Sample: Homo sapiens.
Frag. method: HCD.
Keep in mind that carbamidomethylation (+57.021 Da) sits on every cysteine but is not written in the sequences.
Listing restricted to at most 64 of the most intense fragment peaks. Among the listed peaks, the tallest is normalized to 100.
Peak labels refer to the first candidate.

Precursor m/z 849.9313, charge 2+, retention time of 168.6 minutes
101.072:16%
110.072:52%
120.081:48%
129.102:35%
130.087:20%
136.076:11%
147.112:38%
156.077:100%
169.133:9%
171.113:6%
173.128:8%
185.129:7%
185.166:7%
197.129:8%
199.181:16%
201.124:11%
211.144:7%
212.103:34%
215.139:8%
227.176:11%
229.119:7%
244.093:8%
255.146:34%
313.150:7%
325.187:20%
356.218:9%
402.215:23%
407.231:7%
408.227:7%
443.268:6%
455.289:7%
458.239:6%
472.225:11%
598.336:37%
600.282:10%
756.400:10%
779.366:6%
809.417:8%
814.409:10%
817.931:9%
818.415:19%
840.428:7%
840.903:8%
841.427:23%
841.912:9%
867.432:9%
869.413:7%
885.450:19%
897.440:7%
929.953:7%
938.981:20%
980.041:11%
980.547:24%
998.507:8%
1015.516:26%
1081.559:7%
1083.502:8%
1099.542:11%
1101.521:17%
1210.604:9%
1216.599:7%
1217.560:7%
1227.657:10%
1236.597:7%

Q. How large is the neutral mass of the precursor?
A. The calculation (m/z − 1.00728) × 2 returns 1697.848 Da.

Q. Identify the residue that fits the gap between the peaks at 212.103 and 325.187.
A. The interval measures 113.084 and matches leucine or isoleucine (L/I), residue mass 113.084.

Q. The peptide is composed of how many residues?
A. The peptide is 15 residues long.

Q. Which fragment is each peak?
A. 156.077 = y1 +H, 255.146 = y2 +V, 402.215 = y3 +F, 598.336 = y5 +PV, 756.400 = y7 +GT, 885.450 = y8 +E, 1227.657 = y11 +QTL, 212.103 = b2 +PN, 325.187 = b3 +L, 472.225 = b4 +M[+15.9949], 600.282 = b5 +Q, 814.409 = b7 +TL, 1101.521 = b10 +EGT, 867.432 = y8-H2O, 1081.559 = y10-H2O, 1210.604 = y11-NH3, 408.227 = b4-CH4SO, 1083.502 = b10-H2O, 817.931 = parent-CH4SO++, 841.427 = parent-NH3++, 169.133 = int PV-CO, 197.129 = int PV, 215.139 = int TL, 443.268 = int PVFV, 101.072 = Imm-Q, 110.072 = Imm-H, 120.081 = Imm-F

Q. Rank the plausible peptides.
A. PNLM[+15.9949]QTLEGTPVFVH
Estimated probability: 99%

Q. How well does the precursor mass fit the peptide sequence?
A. The error is +2.0 ppm relative to the theoretical m/z of 849.9296.

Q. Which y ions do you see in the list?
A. y1, y2, y3, y5, y7, y8 and y11.